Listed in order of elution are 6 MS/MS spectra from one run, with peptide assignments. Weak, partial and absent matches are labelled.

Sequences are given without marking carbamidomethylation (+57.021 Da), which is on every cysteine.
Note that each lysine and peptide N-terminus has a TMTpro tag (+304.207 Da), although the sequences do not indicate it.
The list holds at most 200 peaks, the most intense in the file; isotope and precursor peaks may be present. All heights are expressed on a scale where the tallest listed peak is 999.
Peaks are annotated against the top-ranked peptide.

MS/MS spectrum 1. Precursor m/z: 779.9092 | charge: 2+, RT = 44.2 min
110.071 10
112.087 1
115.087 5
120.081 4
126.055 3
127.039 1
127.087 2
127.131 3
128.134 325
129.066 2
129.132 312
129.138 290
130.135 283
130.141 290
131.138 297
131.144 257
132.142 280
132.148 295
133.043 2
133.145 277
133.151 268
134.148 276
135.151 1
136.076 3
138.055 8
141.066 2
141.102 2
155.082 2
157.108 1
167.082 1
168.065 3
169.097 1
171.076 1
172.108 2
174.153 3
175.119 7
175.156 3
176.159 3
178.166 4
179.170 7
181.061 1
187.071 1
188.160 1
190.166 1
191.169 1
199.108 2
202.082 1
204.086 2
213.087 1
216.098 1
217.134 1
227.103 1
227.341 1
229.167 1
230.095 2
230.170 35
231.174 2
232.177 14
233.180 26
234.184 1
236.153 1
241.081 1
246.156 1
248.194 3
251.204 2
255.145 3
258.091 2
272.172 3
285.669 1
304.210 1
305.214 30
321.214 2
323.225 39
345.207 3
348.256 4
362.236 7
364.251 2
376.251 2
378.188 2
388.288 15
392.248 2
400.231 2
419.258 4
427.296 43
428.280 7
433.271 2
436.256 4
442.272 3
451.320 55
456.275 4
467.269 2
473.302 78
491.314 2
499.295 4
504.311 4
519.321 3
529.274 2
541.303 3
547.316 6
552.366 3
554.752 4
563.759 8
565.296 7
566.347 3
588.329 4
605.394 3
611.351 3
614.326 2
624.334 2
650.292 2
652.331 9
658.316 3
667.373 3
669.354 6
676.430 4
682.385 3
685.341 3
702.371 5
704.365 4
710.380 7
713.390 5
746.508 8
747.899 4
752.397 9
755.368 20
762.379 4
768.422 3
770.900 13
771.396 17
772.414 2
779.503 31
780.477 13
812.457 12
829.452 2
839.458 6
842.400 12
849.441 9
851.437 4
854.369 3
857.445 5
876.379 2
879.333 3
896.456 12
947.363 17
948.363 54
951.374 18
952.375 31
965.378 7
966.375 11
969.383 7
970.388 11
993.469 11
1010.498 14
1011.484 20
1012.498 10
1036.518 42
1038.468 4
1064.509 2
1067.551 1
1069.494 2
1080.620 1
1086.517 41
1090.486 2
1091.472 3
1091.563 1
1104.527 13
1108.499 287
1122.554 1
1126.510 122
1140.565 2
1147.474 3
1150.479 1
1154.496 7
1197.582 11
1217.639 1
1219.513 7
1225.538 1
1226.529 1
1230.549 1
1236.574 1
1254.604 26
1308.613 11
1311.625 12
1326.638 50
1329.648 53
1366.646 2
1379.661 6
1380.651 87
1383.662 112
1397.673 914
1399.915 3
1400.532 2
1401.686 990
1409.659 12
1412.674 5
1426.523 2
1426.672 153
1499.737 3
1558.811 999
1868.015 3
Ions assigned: no ion series assigned
Possible identities: no peptide assigned

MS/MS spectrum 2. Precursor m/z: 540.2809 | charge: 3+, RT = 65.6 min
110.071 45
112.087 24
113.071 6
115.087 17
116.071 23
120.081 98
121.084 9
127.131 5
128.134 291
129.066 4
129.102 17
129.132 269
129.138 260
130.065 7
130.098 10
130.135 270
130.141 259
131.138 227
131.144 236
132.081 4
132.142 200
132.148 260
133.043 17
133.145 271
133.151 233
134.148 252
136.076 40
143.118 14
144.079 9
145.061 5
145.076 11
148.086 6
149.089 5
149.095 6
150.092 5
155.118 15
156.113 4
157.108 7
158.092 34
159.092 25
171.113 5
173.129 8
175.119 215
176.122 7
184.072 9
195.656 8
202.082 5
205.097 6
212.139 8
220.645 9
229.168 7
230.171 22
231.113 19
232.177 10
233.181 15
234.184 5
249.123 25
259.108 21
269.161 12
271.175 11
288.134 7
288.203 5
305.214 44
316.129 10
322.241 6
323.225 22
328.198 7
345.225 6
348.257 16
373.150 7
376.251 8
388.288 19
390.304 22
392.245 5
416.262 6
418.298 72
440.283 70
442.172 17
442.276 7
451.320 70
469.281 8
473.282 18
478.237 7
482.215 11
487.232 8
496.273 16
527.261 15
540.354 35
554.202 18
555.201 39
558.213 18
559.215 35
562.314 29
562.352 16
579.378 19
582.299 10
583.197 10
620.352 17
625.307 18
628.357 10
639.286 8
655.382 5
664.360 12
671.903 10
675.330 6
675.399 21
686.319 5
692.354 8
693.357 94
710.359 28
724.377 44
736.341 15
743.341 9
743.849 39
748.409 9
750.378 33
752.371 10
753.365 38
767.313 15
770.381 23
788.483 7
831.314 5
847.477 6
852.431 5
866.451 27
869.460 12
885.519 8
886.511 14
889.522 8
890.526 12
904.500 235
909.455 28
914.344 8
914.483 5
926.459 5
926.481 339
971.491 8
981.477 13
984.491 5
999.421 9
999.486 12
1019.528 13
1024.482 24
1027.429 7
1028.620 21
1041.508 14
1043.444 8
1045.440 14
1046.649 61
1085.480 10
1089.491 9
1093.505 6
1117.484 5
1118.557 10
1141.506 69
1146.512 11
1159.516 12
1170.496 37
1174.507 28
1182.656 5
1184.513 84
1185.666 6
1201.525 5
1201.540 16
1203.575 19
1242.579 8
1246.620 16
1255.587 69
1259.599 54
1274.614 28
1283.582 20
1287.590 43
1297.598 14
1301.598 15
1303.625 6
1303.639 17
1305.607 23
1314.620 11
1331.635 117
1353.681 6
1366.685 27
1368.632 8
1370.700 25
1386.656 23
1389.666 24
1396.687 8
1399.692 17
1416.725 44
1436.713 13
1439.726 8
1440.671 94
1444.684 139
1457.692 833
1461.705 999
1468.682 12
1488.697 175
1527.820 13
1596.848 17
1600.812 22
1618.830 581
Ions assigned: no ion series assigned
Possible identities: no reliable match

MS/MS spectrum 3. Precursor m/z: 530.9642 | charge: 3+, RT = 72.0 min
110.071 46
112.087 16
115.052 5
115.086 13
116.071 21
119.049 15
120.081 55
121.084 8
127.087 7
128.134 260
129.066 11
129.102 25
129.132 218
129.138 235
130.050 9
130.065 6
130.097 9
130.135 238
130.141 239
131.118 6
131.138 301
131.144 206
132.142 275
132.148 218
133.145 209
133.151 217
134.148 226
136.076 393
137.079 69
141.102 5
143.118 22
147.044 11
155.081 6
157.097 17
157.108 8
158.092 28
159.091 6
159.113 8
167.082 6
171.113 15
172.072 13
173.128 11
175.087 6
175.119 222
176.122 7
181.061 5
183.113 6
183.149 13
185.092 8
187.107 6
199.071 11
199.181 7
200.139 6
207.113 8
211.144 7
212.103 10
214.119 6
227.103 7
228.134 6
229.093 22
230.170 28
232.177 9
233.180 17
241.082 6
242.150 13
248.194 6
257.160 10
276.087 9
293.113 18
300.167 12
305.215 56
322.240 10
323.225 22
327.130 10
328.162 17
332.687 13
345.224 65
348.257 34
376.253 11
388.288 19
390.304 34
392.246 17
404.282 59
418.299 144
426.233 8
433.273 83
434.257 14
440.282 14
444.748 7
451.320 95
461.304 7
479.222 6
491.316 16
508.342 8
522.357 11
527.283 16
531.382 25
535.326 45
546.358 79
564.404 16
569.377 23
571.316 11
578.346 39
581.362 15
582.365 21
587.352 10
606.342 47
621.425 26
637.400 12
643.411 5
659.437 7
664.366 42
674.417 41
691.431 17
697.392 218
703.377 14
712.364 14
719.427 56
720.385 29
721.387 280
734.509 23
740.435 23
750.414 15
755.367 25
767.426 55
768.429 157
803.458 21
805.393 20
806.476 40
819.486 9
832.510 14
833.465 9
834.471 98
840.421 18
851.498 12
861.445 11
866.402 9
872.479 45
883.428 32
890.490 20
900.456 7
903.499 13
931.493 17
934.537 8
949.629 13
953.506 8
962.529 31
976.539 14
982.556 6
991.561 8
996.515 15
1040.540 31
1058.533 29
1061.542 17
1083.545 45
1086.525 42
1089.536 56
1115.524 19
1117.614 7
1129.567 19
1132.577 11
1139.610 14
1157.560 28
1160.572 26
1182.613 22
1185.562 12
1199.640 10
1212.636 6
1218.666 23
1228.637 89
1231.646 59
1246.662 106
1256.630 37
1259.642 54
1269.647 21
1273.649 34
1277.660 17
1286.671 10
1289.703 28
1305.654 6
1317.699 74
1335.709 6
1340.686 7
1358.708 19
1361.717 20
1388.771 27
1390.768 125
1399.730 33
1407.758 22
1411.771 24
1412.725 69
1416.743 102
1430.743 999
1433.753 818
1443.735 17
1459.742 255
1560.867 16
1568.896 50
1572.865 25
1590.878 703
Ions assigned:
Imm-R-NH3: 112.087
reporter ion: 128.134
reporter ion: 129.132
reporter ion: 129.138
reporter ion: 130.135
reporter ion: 130.141
reporter ion: 131.138
reporter ion: 131.144
reporter ion: 132.142
reporter ion: 132.148
reporter ion: 133.145
reporter ion: 133.151
reporter ion: 134.148
Imm-Y: 136.076
Imm-Y 13C: 137.079
y1-H2O: 157.108
y1-NH3: 158.092
y1: 175.119
y1 13C: 176.122
y2-NH3: 257.160
tag ion: 305.215
y3: 345.224
b1: 392.246
y4-NH3: 479.222
b2: 491.316
b3: 578.346
b4: 691.431
y6-NH3: 755.367
b5: 819.486
y7-NH3: 883.428
y7: 900.456
b6: 982.556
y8-NH3: 996.515
y9-NH3: 1083.545
y10-NH3: 1182.613
y10: 1199.640
a8: 1218.666
b8: 1246.662
a9: 1289.703
b9: 1317.699
b10-NH3: 1399.730
precursor: 1590.878
Possible identities:
1. SVSIQYLEAVR and a sodium ion in place of a proton (+21.982 Da), position not fixed by the fragments	60%

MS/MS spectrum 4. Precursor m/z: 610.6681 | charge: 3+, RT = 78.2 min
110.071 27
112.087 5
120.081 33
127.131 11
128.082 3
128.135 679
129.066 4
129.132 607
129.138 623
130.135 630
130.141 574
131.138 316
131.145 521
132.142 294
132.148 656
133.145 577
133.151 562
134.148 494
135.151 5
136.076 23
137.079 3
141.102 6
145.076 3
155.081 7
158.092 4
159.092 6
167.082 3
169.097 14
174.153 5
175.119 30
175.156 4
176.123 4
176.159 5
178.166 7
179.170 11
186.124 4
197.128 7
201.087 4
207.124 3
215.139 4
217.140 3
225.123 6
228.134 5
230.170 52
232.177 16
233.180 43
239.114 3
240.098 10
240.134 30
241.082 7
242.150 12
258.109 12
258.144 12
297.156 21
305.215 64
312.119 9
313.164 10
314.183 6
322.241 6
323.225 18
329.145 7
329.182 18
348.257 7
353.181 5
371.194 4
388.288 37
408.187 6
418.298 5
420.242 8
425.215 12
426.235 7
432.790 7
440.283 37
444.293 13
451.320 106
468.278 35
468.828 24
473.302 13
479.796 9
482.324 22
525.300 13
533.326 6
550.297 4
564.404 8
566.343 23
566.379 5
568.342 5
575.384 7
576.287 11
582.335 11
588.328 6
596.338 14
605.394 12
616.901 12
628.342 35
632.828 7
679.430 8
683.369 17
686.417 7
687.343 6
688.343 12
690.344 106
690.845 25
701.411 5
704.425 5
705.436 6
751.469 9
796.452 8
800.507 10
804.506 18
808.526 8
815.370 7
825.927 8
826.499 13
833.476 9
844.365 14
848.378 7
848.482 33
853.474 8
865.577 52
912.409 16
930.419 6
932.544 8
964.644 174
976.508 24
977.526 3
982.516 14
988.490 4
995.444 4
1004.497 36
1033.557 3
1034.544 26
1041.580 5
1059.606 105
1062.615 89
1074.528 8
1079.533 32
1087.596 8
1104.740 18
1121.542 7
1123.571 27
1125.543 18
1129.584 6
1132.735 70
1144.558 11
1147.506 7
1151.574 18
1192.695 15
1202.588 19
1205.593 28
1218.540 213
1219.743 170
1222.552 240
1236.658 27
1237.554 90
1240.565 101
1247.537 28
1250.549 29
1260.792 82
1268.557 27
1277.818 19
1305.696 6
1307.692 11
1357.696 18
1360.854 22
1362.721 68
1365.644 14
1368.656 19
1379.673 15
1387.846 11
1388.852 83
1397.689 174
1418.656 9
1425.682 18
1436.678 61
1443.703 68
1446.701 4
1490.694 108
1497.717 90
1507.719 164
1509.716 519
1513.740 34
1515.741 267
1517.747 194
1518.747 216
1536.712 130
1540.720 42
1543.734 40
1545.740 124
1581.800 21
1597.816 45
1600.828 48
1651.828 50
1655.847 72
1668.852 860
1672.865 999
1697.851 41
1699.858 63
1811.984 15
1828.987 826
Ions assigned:
Imm-F: 120.081
reporter ion: 127.131
reporter ion: 128.135
reporter ion: 129.132
reporter ion: 129.138
reporter ion: 130.135
reporter ion: 130.141
reporter ion: 131.138
reporter ion: 131.145
reporter ion: 132.142
reporter ion: 132.148
reporter ion: 133.145
reporter ion: 133.151
reporter ion: 134.148
reporter ion: 135.151
Imm-Y: 136.076
Imm-Y 13C: 137.079
tag ion: 305.215
a1: 440.283
y1: 451.320
b1: 468.278
b2: 525.300
y2: 566.343
a3: 568.342
b3: 596.338
y3: 679.430
b4: 683.369
b5: 796.452
y4: 826.499
b6: 853.474
a7: 976.508
y5: 977.526
b7: 1004.497
y6: 1034.544
a8: 1123.571
b8: 1151.574
y9: 1305.696
y10: 1362.721
b10: 1379.673
Possible identities:
1. YGASIGEFIDK plus a sodium ion in place of a proton (+21.982 Da), site not determined	40%

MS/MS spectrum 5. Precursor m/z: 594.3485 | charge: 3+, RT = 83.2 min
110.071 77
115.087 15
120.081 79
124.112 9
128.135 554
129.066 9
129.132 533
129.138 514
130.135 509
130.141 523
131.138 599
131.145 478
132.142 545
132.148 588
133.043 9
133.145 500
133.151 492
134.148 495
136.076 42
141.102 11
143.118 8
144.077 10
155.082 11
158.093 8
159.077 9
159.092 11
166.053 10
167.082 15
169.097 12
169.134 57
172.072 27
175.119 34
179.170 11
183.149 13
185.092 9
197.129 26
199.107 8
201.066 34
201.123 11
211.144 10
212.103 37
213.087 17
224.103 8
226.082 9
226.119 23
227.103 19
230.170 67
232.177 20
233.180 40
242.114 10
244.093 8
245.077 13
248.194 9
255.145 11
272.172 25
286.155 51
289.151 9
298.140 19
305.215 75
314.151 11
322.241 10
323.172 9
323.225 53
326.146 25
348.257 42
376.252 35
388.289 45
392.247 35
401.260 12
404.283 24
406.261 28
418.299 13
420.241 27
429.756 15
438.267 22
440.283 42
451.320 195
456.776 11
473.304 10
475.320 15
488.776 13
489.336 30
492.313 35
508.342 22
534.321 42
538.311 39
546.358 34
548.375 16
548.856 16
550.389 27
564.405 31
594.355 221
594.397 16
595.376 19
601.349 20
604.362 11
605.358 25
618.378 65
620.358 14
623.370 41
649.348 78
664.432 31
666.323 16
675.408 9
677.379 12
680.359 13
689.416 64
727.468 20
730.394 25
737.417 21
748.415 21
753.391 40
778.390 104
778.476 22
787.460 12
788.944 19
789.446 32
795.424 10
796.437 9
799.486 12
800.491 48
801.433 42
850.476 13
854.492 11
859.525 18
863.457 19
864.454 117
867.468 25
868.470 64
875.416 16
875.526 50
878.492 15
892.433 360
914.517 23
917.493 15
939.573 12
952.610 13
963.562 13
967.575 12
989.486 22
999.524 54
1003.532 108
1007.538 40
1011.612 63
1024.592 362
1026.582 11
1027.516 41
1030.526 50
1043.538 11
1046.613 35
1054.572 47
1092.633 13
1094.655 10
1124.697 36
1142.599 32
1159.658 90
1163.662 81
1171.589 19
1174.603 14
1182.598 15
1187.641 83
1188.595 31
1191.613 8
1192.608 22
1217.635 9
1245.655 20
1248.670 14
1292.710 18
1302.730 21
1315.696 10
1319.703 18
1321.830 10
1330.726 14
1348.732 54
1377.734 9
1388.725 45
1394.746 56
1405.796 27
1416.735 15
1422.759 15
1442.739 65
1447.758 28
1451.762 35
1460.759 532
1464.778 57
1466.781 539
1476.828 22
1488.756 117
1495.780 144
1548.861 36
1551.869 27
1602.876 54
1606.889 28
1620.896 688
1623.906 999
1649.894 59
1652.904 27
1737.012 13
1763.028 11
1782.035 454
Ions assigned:
reporter ion: 128.135
reporter ion: 129.132
reporter ion: 129.138
reporter ion: 130.135
reporter ion: 130.141
reporter ion: 131.138
reporter ion: 131.145
reporter ion: 132.142
reporter ion: 132.148
reporter ion: 133.145
reporter ion: 133.151
reporter ion: 134.148
Imm-Y: 136.076
tag ion: 305.215
a1: 348.257
b1: 376.252
y1: 451.320
b2: 489.336
y2: 564.405
b3: 618.378
b4: 689.416
y3: 727.468
y4: 878.492
a7: 1026.582
b7: 1054.572
y6: 1092.633
y7: 1163.662
b8: 1217.635
y8: 1292.710
a9: 1302.730
b9: 1330.726
y9: 1405.796
Possible identities:
1. ALEATIEYIK with a sodium ion in place of a proton (+21.982 Da); the site is not settled	40%

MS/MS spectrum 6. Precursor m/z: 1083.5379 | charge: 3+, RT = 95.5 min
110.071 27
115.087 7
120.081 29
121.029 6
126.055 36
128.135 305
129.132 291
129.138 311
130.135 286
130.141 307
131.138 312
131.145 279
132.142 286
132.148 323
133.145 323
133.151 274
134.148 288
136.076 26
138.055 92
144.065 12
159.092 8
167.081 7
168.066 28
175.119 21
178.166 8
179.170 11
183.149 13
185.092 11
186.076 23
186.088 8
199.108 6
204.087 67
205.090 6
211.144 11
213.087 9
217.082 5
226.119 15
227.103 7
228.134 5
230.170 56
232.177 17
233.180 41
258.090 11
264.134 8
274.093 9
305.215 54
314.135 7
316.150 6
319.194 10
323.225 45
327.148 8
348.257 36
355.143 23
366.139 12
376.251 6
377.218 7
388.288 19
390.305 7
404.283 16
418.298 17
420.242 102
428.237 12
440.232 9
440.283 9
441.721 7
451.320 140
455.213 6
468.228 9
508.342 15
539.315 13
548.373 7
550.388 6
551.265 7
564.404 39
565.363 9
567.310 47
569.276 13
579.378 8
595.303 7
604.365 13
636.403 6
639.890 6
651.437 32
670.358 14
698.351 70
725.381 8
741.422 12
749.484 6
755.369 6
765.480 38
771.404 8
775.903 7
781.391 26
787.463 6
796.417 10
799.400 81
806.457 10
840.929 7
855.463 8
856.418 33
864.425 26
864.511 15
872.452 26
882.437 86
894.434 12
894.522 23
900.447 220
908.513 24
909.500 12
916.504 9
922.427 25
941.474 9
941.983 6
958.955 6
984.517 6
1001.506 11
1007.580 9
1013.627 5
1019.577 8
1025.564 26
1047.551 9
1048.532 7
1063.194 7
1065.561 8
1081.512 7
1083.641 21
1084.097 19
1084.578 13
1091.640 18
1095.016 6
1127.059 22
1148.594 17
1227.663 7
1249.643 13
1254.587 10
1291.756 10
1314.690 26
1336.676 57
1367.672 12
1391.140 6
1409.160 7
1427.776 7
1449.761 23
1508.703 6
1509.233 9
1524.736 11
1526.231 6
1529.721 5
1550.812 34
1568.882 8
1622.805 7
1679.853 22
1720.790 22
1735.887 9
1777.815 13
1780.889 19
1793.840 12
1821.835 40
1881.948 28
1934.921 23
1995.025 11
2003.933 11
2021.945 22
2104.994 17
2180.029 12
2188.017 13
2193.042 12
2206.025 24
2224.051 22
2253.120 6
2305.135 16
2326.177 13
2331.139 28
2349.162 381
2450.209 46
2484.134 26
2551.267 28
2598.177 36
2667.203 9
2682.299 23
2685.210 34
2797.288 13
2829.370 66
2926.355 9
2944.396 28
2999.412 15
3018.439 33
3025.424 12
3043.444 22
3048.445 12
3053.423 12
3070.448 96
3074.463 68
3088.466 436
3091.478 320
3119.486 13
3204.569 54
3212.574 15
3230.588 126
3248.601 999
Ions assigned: no ion series assigned
Possible identities: unidentified

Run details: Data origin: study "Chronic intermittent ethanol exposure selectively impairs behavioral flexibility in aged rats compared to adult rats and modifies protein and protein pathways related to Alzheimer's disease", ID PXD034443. The sample comes from Rattus norvegicus. Sample details: material: hippocampus; time: aged (70 weeks old at start); tmt mix: ethanol gavage and water gavage rats; fraction: 4. The digesting enzyme was trypsin. Recorded on Q Exactive HF.